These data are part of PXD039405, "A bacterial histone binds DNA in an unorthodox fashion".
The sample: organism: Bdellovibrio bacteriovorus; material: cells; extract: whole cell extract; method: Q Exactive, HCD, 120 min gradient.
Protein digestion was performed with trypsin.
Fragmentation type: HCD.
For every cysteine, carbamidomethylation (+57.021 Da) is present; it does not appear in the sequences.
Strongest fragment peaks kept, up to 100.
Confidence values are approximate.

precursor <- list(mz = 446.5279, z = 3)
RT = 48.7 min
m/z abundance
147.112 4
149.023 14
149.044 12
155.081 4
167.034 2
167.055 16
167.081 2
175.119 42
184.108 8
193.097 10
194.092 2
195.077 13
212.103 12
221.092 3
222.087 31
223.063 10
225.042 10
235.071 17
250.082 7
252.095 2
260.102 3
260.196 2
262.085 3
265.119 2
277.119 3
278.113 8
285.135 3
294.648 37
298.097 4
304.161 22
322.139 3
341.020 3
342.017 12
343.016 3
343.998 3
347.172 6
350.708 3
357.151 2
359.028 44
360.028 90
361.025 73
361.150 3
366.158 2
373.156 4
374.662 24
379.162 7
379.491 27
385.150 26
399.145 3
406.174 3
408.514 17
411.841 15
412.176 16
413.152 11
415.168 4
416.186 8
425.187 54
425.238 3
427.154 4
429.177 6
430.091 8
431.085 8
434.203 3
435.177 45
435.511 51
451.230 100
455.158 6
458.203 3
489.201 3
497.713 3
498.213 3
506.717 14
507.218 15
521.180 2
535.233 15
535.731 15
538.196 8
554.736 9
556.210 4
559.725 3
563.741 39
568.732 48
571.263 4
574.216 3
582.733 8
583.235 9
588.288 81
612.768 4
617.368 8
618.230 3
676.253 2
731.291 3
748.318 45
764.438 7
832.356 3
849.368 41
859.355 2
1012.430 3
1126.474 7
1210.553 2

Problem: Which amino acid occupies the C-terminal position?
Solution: Arginine [R].

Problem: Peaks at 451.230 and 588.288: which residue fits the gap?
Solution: Difference 137.058, in line with histidine (H) (residue mass 137.059).

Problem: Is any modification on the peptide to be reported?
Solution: Modifications to report: none.

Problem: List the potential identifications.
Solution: NPGGYTCHFER, 0.99

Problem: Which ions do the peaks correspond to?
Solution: 155.08 -> internal-PG, 175.12 -> y1, 184.11 -> a2, 193.10 -> internal-GY-28, 194.09 -> b2-18, 195.08 -> b2-17, 212.10 -> b2, 221.09 -> internal-GY, 252.10 -> b3-17, 262.09 -> internal-TC, 265.12 -> internal-YT, 277.12 -> internal-FE, 278.11 -> internal-GGY, 285.14 -> internal-HF, 294.65 -> y4^2+, 298.10 -> internal-CH, 304.16 -> y2, 322.14 -> internal-GYT, 374.66 -> y5^2+, 379.16 -> internal-GGYT, 399.15 -> internal-TCH, 408.51 -> y10^3+, 416.19 -> y6-18^2+, 425.19 -> y6^2+, 434.20 -> y3-17, 451.23 -> y3, 497.71 -> y7-18^2+, 498.21 -> y7-18^2+ M+1, 506.72 -> y7^2+, 507.22 -> y7^2+ M+1, 535.23 -> y8^2+, 535.73 -> y8^2+ M+1, 554.74 -> y9-18^2+, 563.74 -> y9^2+, 571.26 -> y4-17, 588.29 -> y4, 731.29 -> y5-17, 748.32 -> y5, 849.37 -> y6, 1012.43 -> y7, 1126.47 -> y9